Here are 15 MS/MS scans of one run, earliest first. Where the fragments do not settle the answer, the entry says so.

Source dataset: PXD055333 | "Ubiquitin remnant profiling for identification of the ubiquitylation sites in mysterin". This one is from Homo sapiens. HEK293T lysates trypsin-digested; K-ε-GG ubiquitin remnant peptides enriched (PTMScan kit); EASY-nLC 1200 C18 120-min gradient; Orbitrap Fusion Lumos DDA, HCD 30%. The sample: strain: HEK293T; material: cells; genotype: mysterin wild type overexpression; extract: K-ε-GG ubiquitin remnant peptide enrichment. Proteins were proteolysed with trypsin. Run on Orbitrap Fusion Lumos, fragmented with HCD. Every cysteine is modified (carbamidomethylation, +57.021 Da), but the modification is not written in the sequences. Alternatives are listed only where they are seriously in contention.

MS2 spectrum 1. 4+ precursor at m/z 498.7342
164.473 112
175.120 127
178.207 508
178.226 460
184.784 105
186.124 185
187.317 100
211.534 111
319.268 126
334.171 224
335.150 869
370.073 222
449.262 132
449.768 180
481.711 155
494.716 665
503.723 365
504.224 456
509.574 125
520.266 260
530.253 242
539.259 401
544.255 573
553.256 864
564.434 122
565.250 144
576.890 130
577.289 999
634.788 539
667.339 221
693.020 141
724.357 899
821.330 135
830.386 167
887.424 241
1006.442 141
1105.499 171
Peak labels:
y1: 175.120
b2: 186.124
y2: 335.150
b10-18^2: 494.716
b10^2: 503.723
b10^2 13C: 504.224
b11-18^2: 544.255
b11^2: 553.256
y3: 577.289
b12^2: 634.788
y4: 724.357
y5: 887.424
b10: 1006.442
b11: 1105.499
Possible peptides:
1. GKHDGSHEGTVYFK[GG]CR - fairly high
Modified residues: a diglycine remnant of ubiquitin on K14
Formula: C84H126N28O27S
Error: +0.5 ppm
Matched intensity: 61%
Backbone bonds with an ion: 7 of 15
Neutral mass: 1990.908 Da

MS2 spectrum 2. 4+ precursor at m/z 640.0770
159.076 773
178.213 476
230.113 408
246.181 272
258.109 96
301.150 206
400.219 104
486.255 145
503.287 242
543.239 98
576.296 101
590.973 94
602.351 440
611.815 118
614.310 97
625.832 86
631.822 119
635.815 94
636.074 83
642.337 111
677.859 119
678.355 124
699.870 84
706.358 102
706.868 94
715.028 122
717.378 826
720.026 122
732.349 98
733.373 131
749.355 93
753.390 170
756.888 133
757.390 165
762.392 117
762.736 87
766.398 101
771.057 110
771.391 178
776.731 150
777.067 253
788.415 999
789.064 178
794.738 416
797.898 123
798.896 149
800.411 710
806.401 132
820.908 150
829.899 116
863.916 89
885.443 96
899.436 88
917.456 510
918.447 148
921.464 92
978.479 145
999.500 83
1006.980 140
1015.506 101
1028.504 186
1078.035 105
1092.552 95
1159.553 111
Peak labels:
b2: 159.076
b3: 230.113
y2: 246.181
EQ internal: 258.109
b4: 301.150
b5: 400.219
y4-17: 486.255
y4: 503.287
y5: 602.351
b16^3: 614.310
p-17^4: 635.815
b12^2: 699.870
y6: 717.378
y17^3: 720.026
b8-18: 753.390
b13^2: 756.888
b13^2 13C: 757.390
b8: 771.391
y19^3: 776.731
y19^3 13C: 777.067
y7: 788.415
y20^3: 800.411
y13^2: 829.899
b15^2: 885.443
y8-18: 899.436
y8: 917.456
b17^2: 978.479
y16-17^2: 1006.980
y10: 1159.553
Possible peptides:
1. SAAAVKNEKEQK[GG]NQEADVQEVK - medium
2. SAAAVKNEK[GG]EQKNQEADVQEVK - very low
The site of the modification is ambiguous.
Neutral mass: 2556.279 Da

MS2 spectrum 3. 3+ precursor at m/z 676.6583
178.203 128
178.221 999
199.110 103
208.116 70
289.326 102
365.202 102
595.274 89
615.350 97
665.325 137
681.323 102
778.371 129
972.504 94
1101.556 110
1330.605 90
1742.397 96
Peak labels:
y5: 615.350
y11^2: 665.325
b5-18: 681.323
y13^2: 778.371
y8: 972.504
y9: 1101.556
Possible peptides:
1. ETK[GG]PEPMEEDLPENKK - fairly high
Modified residues: a diglycine remnant of ubiquitin on K3
Formula: C85H138N22O33S
Error: +0.7 ppm
Matched intensity: 27%
Backbone bonds with an ion: 5 of 15
Neutral mass: 2026.953 Da

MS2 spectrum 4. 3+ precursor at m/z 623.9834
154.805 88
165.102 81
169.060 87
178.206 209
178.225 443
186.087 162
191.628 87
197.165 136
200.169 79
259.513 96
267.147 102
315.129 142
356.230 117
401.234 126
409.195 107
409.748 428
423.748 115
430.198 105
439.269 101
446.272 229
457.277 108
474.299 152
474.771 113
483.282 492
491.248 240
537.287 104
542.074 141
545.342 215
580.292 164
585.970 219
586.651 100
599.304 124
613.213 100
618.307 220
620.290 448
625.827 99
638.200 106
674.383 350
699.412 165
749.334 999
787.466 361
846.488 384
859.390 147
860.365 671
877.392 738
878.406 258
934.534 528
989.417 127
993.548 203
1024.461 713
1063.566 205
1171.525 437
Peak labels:
b3: 356.230
b6^2: 423.748
y7-18^2: 430.198
b4-18: 439.269
b4: 457.277
y4: 491.248
p-17^3: 618.307
y5: 620.290
b9^2: 625.827
b5: 699.412
y6: 749.334
b6: 846.488
y7-18: 859.390
y7-17: 860.365
y7: 877.392
b7: 993.548
y8: 1024.461
y9: 1171.525
Possible peptides:
1. KINTK[GG]FFQEENTEK - high
Modified residues: a diglycine remnant of ubiquitin on K5
Formula: C82H128N22O28
Error: +0.8 ppm
Matched intensity: 48%
Backbone bonds with an ion: 8 of 13
Neutral mass: 1868.928 Da

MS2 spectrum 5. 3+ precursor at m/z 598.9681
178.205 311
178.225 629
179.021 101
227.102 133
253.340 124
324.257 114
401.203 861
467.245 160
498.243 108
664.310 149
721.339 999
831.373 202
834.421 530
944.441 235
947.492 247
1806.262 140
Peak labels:
y6: 664.310
y7: 721.339
b6-17: 831.373
y8: 834.421
b7-17: 944.441
y9: 947.492
Possible peptides:
1. QANK[GG]EYLLGSTAEEK - fairly high
Modified residues: a diglycine remnant of ubiquitin on K4
Formula: C76H123N21O29
Error: +1.6 ppm
Matched intensity: 47%
Backbone bonds with an ion: 4 of 14
Neutral mass: 1793.882 Da

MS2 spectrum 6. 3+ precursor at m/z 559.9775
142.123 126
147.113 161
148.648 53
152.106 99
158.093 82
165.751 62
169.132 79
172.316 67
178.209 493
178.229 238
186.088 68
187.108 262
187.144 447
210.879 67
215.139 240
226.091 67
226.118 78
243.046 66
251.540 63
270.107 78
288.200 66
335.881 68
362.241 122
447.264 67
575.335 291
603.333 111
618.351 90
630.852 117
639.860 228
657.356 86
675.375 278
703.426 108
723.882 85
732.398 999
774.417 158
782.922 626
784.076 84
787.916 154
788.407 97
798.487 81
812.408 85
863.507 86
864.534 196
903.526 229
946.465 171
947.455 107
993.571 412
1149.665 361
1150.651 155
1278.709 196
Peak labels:
y1: 147.113
NA-28 internal: 158.093
NA internal: 186.088
a2: 187.144
b2: 215.139
y3: 362.241
y9^2: 575.335
y10-18^2: 630.852
y10^2: 639.860
y11^2: 675.375
y12-17^2: 723.882
y12^2: 732.398
y13-17^2: 774.417
y13^2: 782.922
y6: 864.534
y7: 993.571
y9: 1149.665
y10: 1278.709
Possible peptides:
1. LTNAEGVEFK[GG]LSKK - fairly high
Modified residues: a diglycine remnant of ubiquitin on K10
Formula: C74H124N20O24
Error: +0.6 ppm
Matched intensity: 58%
Backbone bonds with an ion: 9 of 13
Neutral mass: 1676.911 Da

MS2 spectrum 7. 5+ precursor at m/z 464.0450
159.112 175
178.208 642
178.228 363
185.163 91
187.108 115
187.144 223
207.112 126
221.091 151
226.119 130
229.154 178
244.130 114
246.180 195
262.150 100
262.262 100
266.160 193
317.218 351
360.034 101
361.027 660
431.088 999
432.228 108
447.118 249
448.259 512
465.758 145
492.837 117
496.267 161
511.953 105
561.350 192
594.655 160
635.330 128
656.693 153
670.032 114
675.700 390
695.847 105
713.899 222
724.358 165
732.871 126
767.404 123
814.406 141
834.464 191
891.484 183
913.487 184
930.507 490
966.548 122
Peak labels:
y3^2: 159.112
GSV-18 internal: 226.119
y2-17: 229.154
GSV internal: 244.130
y2: 246.180
y3: 317.218
y4: 448.259
y9^2: 465.758
y5: 561.350
y15^3: 594.655
y17^3: 656.693
y18^3: 675.700
b15^2: 814.406
y14^2: 834.464
y15^2: 891.484
y9-17: 913.487
y9: 930.507
Possible peptides:
1. GAYGSVNK[GG]MVHKPSGQIMAVK - medium
2. GAYGSVNKMVHK[GG]PSGQIMAVK - very low
The site of the modification is ambiguous.
Neutral mass: 2315.189 Da

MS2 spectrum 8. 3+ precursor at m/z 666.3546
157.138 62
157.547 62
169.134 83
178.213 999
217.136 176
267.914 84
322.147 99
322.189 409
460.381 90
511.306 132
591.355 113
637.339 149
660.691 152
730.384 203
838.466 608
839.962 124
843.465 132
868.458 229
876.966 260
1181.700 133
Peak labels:
a2: 217.136
y9^2: 591.355
y5: 730.384
y6: 843.465
y14-17^2: 868.458
y14^2: 876.966
y9: 1181.700
Possible peptides:
1. IMQEEGQPLKLPDTK[GG]R - fairly high
Modified residues: a diglycine remnant of ubiquitin on K15
Formula: C85H145N25O28S
Error: +0.4 ppm
Matched intensity: 29%
Backbone bonds with an ion: 4 of 15
Neutral mass: 1996.042 Da

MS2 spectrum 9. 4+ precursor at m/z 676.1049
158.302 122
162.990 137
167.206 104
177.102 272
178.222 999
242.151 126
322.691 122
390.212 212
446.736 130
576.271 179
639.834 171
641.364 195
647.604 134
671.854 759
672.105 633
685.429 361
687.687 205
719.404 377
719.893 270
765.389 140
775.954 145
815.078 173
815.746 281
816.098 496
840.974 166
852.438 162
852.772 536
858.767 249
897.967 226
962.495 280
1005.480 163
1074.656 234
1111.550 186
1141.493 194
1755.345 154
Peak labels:
b10^2: 576.271
b6: 641.364
p-17^4: 671.854
p-17^4 13C: 672.105
y6: 685.429
y16^3: 687.687
y11^2: 719.404
y20^3: 815.746
b21^3: 852.438
y14^2: 897.967
y15^2: 962.495
b9-17: 1005.480
Possible peptides:
1. KQALAEHEDELPEHFK[GG]PSQLIK - fairly high
Modified residues: a diglycine remnant of ubiquitin on K16
Formula: C120H189N33O38
Error: +1.2 ppm
Matched intensity: 41%
Backbone bonds with an ion: 8 of 21
Neutral mass: 2700.390 Da

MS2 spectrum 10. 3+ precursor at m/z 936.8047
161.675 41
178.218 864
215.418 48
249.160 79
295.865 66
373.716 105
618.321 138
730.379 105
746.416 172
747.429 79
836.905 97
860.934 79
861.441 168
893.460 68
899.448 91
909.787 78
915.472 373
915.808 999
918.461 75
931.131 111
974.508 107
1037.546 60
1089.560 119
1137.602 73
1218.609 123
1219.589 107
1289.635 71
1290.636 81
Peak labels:
a2: 249.160
y7^2: 373.716
y6: 618.321
y14^2: 730.379
y7: 746.416
y8: 861.441
b6: 893.460
p-64^3: 915.472
p-64^3 13C: 915.808
p-17^3: 931.131
y9: 974.508
y10: 1089.560
b8: 1137.602
y11: 1218.609
y12: 1289.635
y12 13C: 1290.636
Possible peptides:
1. LYM[Oxidation]K[GG]ARPFPDGLAEDIDKGEVSAR - fairly high
Modified residues: oxidation on M3 and a diglycine remnant of ubiquitin on K4
Formula: C122H194N34O40S
Error: +0.4 ppm
Matched intensity: 63%
Backbone bonds with an ion: 10 of 23
Neutral mass: 2807.392 Da

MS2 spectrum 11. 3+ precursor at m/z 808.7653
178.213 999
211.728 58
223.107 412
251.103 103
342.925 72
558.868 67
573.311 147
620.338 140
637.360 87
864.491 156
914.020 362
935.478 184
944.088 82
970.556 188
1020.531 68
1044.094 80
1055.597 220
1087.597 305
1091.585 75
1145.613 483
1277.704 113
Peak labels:
a2: 223.107
b2: 251.103
y10^2: 573.311
y5: 620.338
y11^2: 637.360
y15^2: 864.491
y16^2: 914.020
y8: 935.478
y17^2: 970.556
y18^2: 1044.094
y19-64^2: 1055.597
y19^2: 1087.597
y10: 1145.613
Possible peptides:
1. SYSM[Oxidation]IVNNLLKPISVEGSSK[GG]K - medium
2. SYSM[Oxidation]IVNNLLKPISVEGSSKK[GG] - very low
The site of the modification is ambiguous.
Neutral mass: 2423.274 Da

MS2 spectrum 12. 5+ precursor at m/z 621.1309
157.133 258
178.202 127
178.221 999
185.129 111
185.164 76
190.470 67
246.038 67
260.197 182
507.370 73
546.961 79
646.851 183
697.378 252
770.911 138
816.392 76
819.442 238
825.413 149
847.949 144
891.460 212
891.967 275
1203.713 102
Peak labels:
a2: 157.133
b2: 185.129
y2: 260.197
y10^2: 646.851
y11^2: 697.378
y12^2: 770.911
y13^2: 819.442
y14^2: 847.949
y15^2: 891.460
y15^2 13C: 891.967
Possible peptides:
1. ALVAIGTHDLDTLSGPFTYTAK[GG]RPSDIK - fairly high
2. ALVAIGTHDLDTLSGPFTYTAKRPSDIK[GG] - very low
The site of the modification is ambiguous.
Modified residues: a diglycine remnant of ubiquitin on K22
Formula: C138H221N37O44
Error: -0.4 ppm
Matched intensity: 52%
Backbone bonds with an ion: 8 of 27
Neutral mass: 3100.618 Da

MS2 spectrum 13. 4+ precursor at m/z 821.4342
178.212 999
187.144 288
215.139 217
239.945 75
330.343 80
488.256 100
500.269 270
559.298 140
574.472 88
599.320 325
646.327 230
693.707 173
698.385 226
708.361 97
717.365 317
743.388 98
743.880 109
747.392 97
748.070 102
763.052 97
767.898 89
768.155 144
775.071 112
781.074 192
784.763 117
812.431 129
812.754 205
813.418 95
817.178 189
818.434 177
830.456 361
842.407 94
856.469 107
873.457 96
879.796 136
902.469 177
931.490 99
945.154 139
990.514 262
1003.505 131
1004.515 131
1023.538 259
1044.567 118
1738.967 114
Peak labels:
a2: 187.144
b2: 215.139
y4: 488.256
y5: 559.298
y6: 646.327
b17^3: 693.707
y7: 717.365
y26^4: 767.898
y26^4 13C: 768.155
y8-18: 812.431
y8-17: 813.418
p-17^4: 817.178
b20^3: 818.434
y8: 830.456
b22^3: 879.796
y25^3: 990.514
y26^3: 1023.538
y10: 1044.567
Possible peptides:
1. TIVHESERLEALK[GG]HALHCTILASAGQQR - fairly high
Modified residues: a diglycine remnant of ubiquitin on K13
Formula: C139H232N46O44S
Error: +0.8 ppm
Matched intensity: 44%
Backbone bonds with an ion: 9 of 27
Neutral mass: 3281.708 Da

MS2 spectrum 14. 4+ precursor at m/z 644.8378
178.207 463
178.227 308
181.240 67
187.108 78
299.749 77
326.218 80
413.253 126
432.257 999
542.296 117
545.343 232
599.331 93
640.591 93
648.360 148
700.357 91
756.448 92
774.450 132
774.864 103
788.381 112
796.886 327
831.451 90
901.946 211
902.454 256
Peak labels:
b3: 413.253
y4: 432.257
b4: 542.296
y5: 545.343
y7: 774.450
b13^2: 796.886
b15^2: 901.946
b15^2 13C: 902.454
Possible peptides:
1. VAK[GG]ESGYNMIHFTPLQTLGLSR - fairly high
Modified residues: a diglycine remnant of ubiquitin on K3
Formula: C114H182N32O34S
Error: +0.2 ppm
Matched intensity: 56%
Backbone bonds with an ion: 6 of 21
Neutral mass: 2575.322 Da

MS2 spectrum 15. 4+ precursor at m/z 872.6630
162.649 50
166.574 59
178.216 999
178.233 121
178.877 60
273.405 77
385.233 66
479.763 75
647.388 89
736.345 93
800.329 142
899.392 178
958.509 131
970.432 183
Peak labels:
b7^2: 479.763
y6: 800.329
y7: 899.392
b7: 958.509
y8: 970.432
Possible peptides:
1. KK[GG]MDLIDLEDETIDAEVMNSLAVTM[Oxidation]DDFR - very low
2. K[GG]KMDLIDLEDETIDAEVMNSLAVTM[Oxidation]DDFR - very low
The site of the modification is ambiguous.
Neutral mass: 3486.623 Da